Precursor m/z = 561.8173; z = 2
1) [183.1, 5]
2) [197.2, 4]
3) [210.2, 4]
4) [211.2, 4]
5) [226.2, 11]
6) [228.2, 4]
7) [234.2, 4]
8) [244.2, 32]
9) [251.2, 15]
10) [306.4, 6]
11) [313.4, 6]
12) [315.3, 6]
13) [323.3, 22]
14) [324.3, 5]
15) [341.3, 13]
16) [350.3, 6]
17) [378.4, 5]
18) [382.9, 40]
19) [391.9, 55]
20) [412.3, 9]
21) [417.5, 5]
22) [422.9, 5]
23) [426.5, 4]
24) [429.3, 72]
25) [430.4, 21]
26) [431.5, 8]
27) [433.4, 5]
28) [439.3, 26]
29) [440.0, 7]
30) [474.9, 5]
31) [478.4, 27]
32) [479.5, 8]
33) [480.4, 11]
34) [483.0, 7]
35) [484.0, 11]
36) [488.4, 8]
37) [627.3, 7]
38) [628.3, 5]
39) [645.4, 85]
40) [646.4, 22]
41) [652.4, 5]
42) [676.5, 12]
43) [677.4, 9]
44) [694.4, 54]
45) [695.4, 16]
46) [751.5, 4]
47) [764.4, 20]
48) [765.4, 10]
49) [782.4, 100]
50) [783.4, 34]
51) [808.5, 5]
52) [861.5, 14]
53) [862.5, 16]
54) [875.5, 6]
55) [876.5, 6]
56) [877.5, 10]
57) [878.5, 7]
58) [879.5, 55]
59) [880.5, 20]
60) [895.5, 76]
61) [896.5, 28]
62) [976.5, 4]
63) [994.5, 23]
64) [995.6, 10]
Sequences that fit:
  KVIHTDNAPK - 99%
Elemental formula: C49H83N15O15 | Calculated mass: 1121.6193 Da | Backbone bonds with an ion: 7 of 9 | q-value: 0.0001 | Precursor neutral mass: 1121.620 Da
Peak identities: 210.2 = b(2)-H2O+ | 226.2 = y(2)-H2O+ | 228.2 = b(2)+ | 244.2 = y(2)+ | 313.4 = a(3)+ | 315.3 = y(3)+ | 323.3 = b(3)-H2O+ | 341.3 = b(3)+ | 382.9 = y(7)-H2O++ | 391.9 = y(7)++ | 412.3 = y(4)-NH3+ | 429.3 = y(4)+ | 430.4 = y(4)+ 13C | 439.3 = y(8)-H2O++ | 478.4 = b(4)+ | 479.5 = b(4)+ 13C | 627.3 = y(6)-H2O+ | 645.4 = y(6)+ | 646.4 = y(6)+ 13C | 676.5 = b(6)-H2O+ | 694.4 = b(6)+ | 695.4 = b(6)+ 13C | 764.4 = y(7)-H2O+ | 782.4 = y(7)+ | 783.4 = y(7)+ 13C | 808.5 = b(7)+ | 861.5 = b(8)-H2O+ | 862.5 = b(8)-NH3+ | 877.5 = y(8)-H2O+ | 879.5 = b(8)+ | 880.5 = b(8)+ 13C | 895.5 = y(8)+ | 896.5 = y(8)+ 13C | 994.5 = y(9)+ | 995.6 = y(9)+ 13C

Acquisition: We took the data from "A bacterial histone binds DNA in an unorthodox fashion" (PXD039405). Protease: trypsin. Note that fragmentation was by CID. Fragments were measured at unit resolution, so match them within 0.5 m/z.